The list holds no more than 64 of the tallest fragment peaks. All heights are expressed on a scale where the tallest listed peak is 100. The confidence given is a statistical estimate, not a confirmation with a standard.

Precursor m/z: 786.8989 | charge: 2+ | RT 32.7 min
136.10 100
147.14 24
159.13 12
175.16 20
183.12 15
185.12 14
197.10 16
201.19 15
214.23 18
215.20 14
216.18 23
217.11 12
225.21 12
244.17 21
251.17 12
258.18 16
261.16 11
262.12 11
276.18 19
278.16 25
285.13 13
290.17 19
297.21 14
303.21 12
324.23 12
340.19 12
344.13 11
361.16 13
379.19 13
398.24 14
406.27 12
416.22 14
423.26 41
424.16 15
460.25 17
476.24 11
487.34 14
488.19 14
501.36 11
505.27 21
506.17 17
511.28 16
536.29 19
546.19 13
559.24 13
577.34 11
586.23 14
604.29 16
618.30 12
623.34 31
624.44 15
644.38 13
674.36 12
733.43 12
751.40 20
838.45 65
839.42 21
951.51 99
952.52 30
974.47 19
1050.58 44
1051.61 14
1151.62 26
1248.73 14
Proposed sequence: GSYNTVLSQSLFEK (confident)
Modified residues: none
Theoretical neutral mass: 1571.7831 Da
Error: +0.1 ppm
Matched intensity: 53%
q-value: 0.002
Precursor neutral mass: 1571.783 Da
Residues whose order the peaks leave open: G1-N4
Peak assignments: imm. Y at 136.10, y1 at 147.14, y2-H2O at 258.18, y2 at 276.18, b3-H2O at 290.17, y3 at 423.26, y3 isotope at 424.16, y8++ at 476.24, b5-H2O at 505.27, y4 at 536.29, b6-H2O at 604.29, y5 at 623.34, y5 isotope at 624.44, y6-H2O at 733.43, y6 at 751.40, y7 at 838.45, y7 isotope at 839.42, y8 at 951.51, y8 isotope at 952.52, y9 at 1050.58, y9 isotope at 1051.61, y10 at 1151.62

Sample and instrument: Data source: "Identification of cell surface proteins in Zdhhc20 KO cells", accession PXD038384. organism=Mus musculus. Sample details: material: pancreatic cancer cells; genotype: wild type (parental); extract: cell surface biotinylation enrichment. Proteins were digested with trypsin. Measured on Orbitrap Fusion Lumos (HCD). MS2 resolution: low (0.5 m/z tolerance).